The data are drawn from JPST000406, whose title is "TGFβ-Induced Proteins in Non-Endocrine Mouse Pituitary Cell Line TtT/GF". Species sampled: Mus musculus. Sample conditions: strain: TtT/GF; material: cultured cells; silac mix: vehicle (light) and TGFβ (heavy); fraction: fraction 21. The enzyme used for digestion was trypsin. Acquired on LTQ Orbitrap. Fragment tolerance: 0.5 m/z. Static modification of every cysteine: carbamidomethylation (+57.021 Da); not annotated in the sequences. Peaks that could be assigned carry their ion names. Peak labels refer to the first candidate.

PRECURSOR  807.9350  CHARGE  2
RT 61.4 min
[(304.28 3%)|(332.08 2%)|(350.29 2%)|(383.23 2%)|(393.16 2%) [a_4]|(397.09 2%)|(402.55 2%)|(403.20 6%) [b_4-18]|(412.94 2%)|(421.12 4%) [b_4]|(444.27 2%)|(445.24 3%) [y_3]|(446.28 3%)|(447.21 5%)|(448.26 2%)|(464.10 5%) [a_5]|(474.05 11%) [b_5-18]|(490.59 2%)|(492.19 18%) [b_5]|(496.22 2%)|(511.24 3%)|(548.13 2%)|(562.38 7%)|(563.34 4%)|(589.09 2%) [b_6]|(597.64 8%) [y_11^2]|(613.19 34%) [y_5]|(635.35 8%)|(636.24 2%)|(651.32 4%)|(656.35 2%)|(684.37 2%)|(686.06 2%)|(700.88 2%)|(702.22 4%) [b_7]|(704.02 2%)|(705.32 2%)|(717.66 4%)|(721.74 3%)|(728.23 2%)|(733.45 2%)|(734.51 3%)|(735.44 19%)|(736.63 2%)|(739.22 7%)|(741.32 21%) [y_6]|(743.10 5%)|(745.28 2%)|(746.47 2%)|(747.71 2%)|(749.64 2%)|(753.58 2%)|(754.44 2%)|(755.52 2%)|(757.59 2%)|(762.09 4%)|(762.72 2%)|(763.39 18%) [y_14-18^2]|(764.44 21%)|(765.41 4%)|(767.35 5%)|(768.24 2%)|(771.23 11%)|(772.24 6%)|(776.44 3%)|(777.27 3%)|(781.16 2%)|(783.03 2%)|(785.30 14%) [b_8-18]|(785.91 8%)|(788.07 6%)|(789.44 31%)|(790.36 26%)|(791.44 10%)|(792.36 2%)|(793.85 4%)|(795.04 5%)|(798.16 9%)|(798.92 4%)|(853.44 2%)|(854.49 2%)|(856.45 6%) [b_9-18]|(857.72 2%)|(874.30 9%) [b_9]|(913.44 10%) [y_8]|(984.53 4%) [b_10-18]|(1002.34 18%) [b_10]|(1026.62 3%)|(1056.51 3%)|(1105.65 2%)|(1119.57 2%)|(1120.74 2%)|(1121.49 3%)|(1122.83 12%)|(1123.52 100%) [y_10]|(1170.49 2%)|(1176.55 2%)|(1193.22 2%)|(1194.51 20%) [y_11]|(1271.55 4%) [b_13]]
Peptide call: ASYVAPLTAQPATYR[Label:13C(6)]
Conf.: confident, 99%
Next best: n/a
Modified residues: a heavy SILAC label on R15 | Calculated monoisotopic mass: 1613.8509 Da | Precursor error: +2.8 ppm | Matched intensity: 49% | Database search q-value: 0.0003 | Stretches of unproven order: A1-V4, T8-A9, P11-A12, Y14-R15